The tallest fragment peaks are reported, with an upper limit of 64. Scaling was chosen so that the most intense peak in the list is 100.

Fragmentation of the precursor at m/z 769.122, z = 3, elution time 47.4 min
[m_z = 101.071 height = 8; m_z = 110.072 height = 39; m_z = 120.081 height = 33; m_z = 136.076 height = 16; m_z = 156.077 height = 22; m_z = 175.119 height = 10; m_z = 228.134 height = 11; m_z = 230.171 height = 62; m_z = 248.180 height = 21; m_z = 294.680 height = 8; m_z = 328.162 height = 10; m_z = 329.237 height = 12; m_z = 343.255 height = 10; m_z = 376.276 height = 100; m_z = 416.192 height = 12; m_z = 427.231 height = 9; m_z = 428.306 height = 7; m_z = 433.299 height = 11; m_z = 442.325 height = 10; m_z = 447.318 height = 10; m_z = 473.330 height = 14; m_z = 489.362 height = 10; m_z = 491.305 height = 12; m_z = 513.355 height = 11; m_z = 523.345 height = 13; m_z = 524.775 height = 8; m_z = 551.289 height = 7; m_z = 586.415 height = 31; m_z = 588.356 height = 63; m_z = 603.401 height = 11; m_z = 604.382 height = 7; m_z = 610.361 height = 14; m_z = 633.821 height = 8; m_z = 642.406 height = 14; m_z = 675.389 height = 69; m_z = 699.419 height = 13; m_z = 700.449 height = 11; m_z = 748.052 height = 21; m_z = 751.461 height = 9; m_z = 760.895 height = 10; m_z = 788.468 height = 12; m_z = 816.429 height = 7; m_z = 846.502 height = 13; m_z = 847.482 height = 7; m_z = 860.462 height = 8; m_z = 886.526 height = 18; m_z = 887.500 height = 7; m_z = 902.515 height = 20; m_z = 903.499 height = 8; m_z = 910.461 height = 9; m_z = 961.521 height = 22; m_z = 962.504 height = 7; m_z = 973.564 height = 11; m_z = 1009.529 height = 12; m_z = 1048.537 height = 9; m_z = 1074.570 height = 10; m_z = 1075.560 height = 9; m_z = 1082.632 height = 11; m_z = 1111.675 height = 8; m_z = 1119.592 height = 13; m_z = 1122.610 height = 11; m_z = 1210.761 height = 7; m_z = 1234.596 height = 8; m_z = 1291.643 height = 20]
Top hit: [TMT6plex]-NQLSTLPVHLC[Carbamidomethyl]NLPLK[TMT6plex] (prob. 90%)
PTMs: a TMT 6/10/11-plex tag on the N-terminus, carbamidomethylation on C11 and a TMT 6/10/11-plex tag on K16; Share of listed intensity explained: 30%; Bonds covered: 7 of 15; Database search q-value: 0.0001; Stretches of unproven order: N1-L6, P7-V8, C11-L13
Peak identities:
[m_z = 101.071 height = 8 ion = imm(Q); m_z = 110.072 height = 39 ion = imm(H); m_z = 120.081 height = 33 ion = unknown; m_z = 136.076 height = 16 ion = unknown; m_z = 156.077 height = 22 ion = unknown; m_z = 175.119 height = 10 ion = unknown; m_z = 228.134 height = 11 ion = unknown; m_z = 230.171 height = 62 ion = intact tag; m_z = 248.180 height = 21 ion = unknown; m_z = 294.680 height = 8 ion = unknown; m_z = 328.162 height = 10 ion = unknown; m_z = 329.237 height = 12 ion = unknown; m_z = 343.255 height = 10 ion = unknown; m_z = 376.276 height = 100 ion = y1; m_z = 416.192 height = 12 ion = unknown; m_z = 427.231 height = 9 ion = unknown; m_z = 428.306 height = 7 ion = unknown; m_z = 433.299 height = 11 ion = unknown; m_z = 442.325 height = 10 ion = unknown; m_z = 447.318 height = 10 ion = unknown; m_z = 473.330 height = 14 ion = unknown; m_z = 489.362 height = 10 ion = y2; m_z = 491.305 height = 12 ion = unknown; m_z = 513.355 height = 11 ion = unknown; m_z = 523.345 height = 13 ion = unknown; m_z = 524.775 height = 8 ion = unknown; m_z = 551.289 height = 7 ion = unknown; m_z = 586.415 height = 31 ion = y3; m_z = 588.356 height = 63 ion = unknown; m_z = 603.401 height = 11 ion = unknown; m_z = 604.382 height = 7 ion = unknown; m_z = 610.361 height = 14 ion = b9(2+); m_z = 633.821 height = 8 ion = unknown; m_z = 642.406 height = 14 ion = unknown; m_z = 675.389 height = 69 ion = unknown; m_z = 699.419 height = 13 ion = unknown; m_z = 700.449 height = 11 ion = unknown; m_z = 748.052 height = 21 ion = unknown; m_z = 751.461 height = 9 ion = unknown; m_z = 760.895 height = 10 ion = unknown; m_z = 788.468 height = 12 ion = unknown; m_z = 816.429 height = 7 ion = unknown; m_z = 846.502 height = 13 ion = unknown; m_z = 847.482 height = 7 ion = unknown; m_z = 860.462 height = 8 ion = b13(2+); m_z = 886.526 height = 18 ion = b6; m_z = 887.500 height = 7 ion = unknown; m_z = 902.515 height = 20 ion = unknown; m_z = 903.499 height = 8 ion = unknown; m_z = 910.461 height = 9 ion = unknown; m_z = 961.521 height = 22 ion = unknown; m_z = 962.504 height = 7 ion = unknown; m_z = 973.564 height = 11 ion = y6; m_z = 1009.529 height = 12 ion = unknown; m_z = 1048.537 height = 9 ion = unknown; m_z = 1074.570 height = 10 ion = unknown; m_z = 1075.560 height = 9 ion = unknown; m_z = 1082.632 height = 11 ion = b8; m_z = 1111.675 height = 8 ion = unknown; m_z = 1119.592 height = 13 ion = unknown; m_z = 1122.610 height = 11 ion = unknown; m_z = 1210.761 height = 7 ion = unknown; m_z = 1234.596 height = 8 ion = unknown; m_z = 1291.643 height = 20 ion = unknown]

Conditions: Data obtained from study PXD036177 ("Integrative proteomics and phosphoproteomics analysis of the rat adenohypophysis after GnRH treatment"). Sample organism: Rattus norvegicus. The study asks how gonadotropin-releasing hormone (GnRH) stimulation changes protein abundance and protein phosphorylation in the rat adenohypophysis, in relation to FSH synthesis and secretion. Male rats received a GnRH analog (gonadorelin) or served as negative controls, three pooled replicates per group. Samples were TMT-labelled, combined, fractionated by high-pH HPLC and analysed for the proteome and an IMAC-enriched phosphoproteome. Sample details: material: adenohypophysis; multiplexed conditions: negative control and GnRH (gonadorelin) treated. Digestion was done with trypsin. Tandem mass spectra were obtained on Q Exactive HF by means of HCD fragmentation.